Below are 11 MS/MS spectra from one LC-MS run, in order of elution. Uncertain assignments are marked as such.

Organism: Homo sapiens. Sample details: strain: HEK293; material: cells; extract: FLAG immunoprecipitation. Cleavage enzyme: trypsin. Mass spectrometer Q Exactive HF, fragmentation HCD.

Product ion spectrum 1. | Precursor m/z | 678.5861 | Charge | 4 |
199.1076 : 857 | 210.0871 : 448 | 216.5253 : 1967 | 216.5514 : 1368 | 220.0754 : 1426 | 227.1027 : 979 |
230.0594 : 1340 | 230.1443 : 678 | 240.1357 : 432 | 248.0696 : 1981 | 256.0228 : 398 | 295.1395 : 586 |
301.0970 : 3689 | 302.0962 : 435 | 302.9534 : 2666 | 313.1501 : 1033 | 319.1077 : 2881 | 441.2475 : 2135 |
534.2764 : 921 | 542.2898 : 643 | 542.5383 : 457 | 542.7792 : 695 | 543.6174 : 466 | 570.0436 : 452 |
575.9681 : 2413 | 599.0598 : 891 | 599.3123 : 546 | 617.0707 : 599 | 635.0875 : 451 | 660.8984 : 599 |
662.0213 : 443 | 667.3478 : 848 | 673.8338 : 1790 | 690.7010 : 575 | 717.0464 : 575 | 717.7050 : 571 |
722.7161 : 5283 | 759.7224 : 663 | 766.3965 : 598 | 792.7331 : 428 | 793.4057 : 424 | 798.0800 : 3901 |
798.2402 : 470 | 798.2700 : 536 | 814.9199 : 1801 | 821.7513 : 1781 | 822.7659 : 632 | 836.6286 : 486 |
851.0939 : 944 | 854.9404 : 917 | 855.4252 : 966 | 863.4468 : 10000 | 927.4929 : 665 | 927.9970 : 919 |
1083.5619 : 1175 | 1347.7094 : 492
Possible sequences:
* C[Carbamidomethyl]SAPEPSQKPPGKPC[Carbamidomethyl]PGLAYEQRR as its M+1 isotope [90%]
Assigned peaks: 863.45: y15++, 722.72: y19+++, 798.08: y21+++, 301.10: b3-H2O, 319.11: b3, 575.97: y15+++, 441.25: internal PSQK, 248.07: b2, 814.92: y14++, 673.83: y11++, 821.75: y22+++, 220.08: a2, 230.06: b2-H2O, 1083.56: y19++, 313.15: internal PSQ, 227.10: internal PE, 928.00: y16++ isotope, 854.94: y15-NH3++, 199.11: internal PE-CO, 230.14: y3++, 927.49: y16++, 766.40: y13++, 295.14: internal PSQ-H2O, 543.62: y14+++

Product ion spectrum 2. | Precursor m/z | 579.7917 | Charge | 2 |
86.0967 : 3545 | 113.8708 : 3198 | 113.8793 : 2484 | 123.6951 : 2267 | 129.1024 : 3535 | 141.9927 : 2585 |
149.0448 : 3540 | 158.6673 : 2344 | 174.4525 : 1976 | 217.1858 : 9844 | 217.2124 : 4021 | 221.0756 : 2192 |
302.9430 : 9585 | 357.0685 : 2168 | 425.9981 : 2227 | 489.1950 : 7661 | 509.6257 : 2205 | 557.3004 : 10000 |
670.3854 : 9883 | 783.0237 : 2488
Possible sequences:
* GRTLEIPGNSD [75%]
Assigned peaks: 557.30: b5, 670.39: b6, 489.20: y5, 86.10: immonium L/I, 221.08: y2

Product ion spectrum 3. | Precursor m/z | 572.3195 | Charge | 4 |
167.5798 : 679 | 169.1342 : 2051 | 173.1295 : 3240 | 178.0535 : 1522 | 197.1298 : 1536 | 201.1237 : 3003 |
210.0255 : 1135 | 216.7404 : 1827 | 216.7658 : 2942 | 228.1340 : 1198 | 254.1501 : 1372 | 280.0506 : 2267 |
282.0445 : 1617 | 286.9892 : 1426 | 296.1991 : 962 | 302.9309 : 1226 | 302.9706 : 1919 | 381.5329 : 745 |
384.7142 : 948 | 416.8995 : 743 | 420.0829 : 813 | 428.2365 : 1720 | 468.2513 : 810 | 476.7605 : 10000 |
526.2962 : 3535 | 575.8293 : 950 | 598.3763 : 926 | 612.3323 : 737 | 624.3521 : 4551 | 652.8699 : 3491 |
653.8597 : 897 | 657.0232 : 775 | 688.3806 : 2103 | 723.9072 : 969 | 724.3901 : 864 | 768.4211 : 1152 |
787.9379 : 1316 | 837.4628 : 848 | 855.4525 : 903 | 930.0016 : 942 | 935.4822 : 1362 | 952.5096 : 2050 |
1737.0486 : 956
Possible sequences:
* TVVQPSVGAAAGPVVPPC[Carbamidomethyl]PGRIR as its M+1 isotope [99%]
Assigned peaks: 476.76: y8++, 624.35: y11++, 526.30: y9++, 652.87: y12++, 173.13: a2, 201.12: b2, 688.38: y13++, 169.13: internal PV-CO, 952.51: y8, 428.24: y7++, 197.13: internal PV, 254.15: internal GPV, 935.48: y8-NH3, 787.94: y16++, 228.13: internal VQ, 768.42: b8, 723.91: y14++, 575.83: y10++, 598.38: y5, 855.45: y7, 837.46: y17++, 468.25: y8-NH3++, 612.33: b6

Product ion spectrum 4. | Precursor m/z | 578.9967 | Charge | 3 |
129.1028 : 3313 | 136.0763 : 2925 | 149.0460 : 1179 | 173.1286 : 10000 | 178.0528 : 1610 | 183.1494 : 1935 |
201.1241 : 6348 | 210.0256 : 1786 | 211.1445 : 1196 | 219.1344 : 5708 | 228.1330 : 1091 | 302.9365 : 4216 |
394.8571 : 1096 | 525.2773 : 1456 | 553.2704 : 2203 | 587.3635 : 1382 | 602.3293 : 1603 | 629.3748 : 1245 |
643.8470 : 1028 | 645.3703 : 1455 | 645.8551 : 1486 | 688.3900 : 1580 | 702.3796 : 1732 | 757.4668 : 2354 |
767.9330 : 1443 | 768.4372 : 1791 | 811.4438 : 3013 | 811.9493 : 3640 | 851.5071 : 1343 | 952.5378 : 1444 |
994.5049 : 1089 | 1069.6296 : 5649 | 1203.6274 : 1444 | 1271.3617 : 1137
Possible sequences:
* LSINTHPSQKPLSITV [99%]
Assigned peaks: 173.13: a2, 201.12: b2, 219.13: y2, 1069.63: y10, 811.95: y15++ isotope, 811.44: y15++, 757.47: y7, 183.15: internal PL-CO, 768.44: y14++ isotope, 702.38: b13++, 602.33: b11++, 645.86: y12-NH3++, 645.37: y12-H2O++, 1203.63: b11, 767.93: y14++, 629.37: y6, 211.14: internal PL, 228.13: internal IN

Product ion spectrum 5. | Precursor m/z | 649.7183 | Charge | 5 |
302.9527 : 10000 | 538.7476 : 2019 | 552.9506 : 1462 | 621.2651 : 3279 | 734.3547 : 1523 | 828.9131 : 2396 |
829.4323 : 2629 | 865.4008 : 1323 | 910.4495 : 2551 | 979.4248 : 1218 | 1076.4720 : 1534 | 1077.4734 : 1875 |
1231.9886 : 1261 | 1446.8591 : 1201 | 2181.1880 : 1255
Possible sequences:
* C[Carbamidomethyl]KEVKVEKPTADAEAYVFTPNMIC[Carbamidomethyl]AGGEK as its M+2 isotope [90%]
Assigned peaks: 621.27: y6, 910.45: b16++, 828.91: b15++, 538.75: y10++, 1077.47: y10 isotope, 1076.47: y10, 734.35: y7, 552.95: b15+++, 865.40: y8, 979.42: y9

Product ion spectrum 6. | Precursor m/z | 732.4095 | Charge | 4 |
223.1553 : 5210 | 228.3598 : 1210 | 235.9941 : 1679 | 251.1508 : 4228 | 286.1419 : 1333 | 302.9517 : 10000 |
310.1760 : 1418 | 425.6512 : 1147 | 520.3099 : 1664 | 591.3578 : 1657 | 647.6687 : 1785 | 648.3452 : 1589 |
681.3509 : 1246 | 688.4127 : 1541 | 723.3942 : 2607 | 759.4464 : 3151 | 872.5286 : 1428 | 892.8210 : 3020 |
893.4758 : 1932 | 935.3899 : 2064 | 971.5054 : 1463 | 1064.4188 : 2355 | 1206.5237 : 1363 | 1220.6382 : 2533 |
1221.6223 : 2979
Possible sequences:
* HITSLEVIKAGPHC[Carbamidomethyl]PTAQLIATLKNGR as its M+1 isotope [60%]
Assigned peaks: 223.16: a2, 251.15: b2, 759.45: y7, 647.67: b18+++, 688.41: y6, 872.53: y8, 681.35: b6

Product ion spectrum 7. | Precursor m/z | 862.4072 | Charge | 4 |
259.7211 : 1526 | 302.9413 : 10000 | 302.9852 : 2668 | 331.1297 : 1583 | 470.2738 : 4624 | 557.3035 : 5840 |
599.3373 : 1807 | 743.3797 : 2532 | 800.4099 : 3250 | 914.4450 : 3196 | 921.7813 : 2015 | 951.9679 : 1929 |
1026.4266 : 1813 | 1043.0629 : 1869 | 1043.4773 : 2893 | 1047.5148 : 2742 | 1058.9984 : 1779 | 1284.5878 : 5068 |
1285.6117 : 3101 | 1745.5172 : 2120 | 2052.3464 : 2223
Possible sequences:
* SIDVAC[Carbamidomethyl]HPGYALPKAQTTVTC[Carbamidomethyl]MENGWSPTPR as its M+2 isotope [35%]
* SIDVAC[Carbamidomethyl]HPGYALPKAQ[Deamidated]TTVTC[Carbamidomethyl]MENGWSPTPR as its M+1 isotope [25%]
Deamidation and a 13C precursor both add about 1 Da.
Assigned peaks (top candidate): 557.30: y5, 1284.59: b12, 470.27: y4, 800.41: y7, 914.45: y8, 1043.48: y9, 1047.51: b20-NH3++, 743.38: y6

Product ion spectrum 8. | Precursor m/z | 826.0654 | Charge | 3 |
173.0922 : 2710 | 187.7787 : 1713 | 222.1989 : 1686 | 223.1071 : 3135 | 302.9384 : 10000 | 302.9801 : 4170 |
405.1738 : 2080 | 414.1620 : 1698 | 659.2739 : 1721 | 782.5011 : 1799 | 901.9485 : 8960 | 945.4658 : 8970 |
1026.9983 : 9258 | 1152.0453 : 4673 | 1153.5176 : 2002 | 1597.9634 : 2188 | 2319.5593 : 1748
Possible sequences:
* TASYYSPYGQREFTAGFVQFR as its M+1 isotope [60%]
Assigned peaks: 1027.00: y17++, 945.47: y16++, 901.95: y15++, 1152.05: y19++, 173.09: b2, 405.17: b4-H2O, 414.16: internal SYY

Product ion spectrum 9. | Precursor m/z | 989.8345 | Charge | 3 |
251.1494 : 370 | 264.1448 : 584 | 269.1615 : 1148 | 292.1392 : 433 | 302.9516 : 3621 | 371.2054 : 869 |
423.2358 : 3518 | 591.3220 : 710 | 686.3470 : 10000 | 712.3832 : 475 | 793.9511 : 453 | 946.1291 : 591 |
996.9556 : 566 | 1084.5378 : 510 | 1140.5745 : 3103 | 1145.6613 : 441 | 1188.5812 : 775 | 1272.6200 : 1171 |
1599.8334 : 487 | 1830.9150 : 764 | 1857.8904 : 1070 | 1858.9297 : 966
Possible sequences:
* RVDTVDPPYPRSIAQYWLGC[Carbamidomethyl]PAPGHL as its M+2 isotope [90%]
Assigned peaks: 686.35: b6, 423.24: y4, 1140.57: b10, 269.16: y2, 1858.93: b16, 371.21: b3, 591.32: y6, 292.14: internal PGH, 251.15: y2-H2O

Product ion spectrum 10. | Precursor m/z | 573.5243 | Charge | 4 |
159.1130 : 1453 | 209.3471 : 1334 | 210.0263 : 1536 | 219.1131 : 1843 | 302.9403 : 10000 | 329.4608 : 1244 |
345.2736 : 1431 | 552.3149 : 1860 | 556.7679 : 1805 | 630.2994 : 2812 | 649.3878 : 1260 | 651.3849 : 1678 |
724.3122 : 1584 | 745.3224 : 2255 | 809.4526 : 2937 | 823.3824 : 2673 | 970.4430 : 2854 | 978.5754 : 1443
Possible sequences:
* EQLKAVMDDFAAFVEKC[Carbamidomethyl]C[Carbamidomethyl]K as its M+2 isotope [90%]
Assigned peaks: 970.44: y7, 630.30: y10++, 823.38: y6, 745.32: y12++, 552.31: b5-H2O, 219.11: internal FA, 556.77: y9++, 651.38: b6-H2O, 724.31: y5

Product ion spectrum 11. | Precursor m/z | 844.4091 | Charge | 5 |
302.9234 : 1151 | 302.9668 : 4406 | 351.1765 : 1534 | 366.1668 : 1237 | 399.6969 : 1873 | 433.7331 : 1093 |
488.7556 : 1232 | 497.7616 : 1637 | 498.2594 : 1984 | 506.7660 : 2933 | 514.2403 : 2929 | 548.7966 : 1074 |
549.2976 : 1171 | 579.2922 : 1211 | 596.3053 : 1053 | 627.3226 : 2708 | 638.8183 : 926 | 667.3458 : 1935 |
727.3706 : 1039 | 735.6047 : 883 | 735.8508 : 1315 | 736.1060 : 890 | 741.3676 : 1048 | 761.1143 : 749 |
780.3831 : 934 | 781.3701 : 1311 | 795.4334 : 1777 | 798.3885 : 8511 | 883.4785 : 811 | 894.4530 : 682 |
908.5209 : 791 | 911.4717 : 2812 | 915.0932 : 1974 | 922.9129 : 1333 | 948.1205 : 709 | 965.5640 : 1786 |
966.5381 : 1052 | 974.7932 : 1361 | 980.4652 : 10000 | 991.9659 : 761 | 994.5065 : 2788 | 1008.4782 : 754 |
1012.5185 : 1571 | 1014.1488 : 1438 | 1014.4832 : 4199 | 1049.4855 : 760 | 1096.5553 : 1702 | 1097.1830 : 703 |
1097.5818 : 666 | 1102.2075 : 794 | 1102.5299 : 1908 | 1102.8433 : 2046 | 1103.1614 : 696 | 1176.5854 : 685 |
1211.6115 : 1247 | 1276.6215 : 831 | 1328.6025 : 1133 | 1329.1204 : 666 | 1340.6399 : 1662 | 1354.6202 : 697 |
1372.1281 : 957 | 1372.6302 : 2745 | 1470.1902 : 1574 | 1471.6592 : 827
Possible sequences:
* HNVYINGITYTPVSSTNEKDMYSFLEDMGLKAFTNSK as its M+3 isotope [98%]
Assigned peaks: 980.47: y26+++, 798.39: b7, 1014.48: y27+++ isotope, 506.77: b9++, 514.24: b4, 911.47: b8, 994.51: b9-H2O, 1372.63: b24-H2O++, 627.32: b5, 498.26: b9-H2O++ isotope, 915.09: y24+++, 667.35: y6, 399.70: b7++, 795.43: y7, 1340.64: y12, 497.76: b9-H2O++, 1470.19: y26++, 1012.52: b9, 351.18: b3, 1014.15: y27+++, 781.37: b7-NH3, 1211.61: y11, 366.17: internal TYT, 579.29: b10-H2O++, 549.30: y10++ isotope, 1328.60: y23++, 548.80: y10++, 596.31: y5, 741.37: b6, 727.37: y13++, 1372.13: y24++, 780.38: b14++, 638.82: b11++, 1276.62: b11, 883.48: a8, 908.52: y8, 948.12: y25+++, 1103.16: b29+++, 894.45: b8-NH3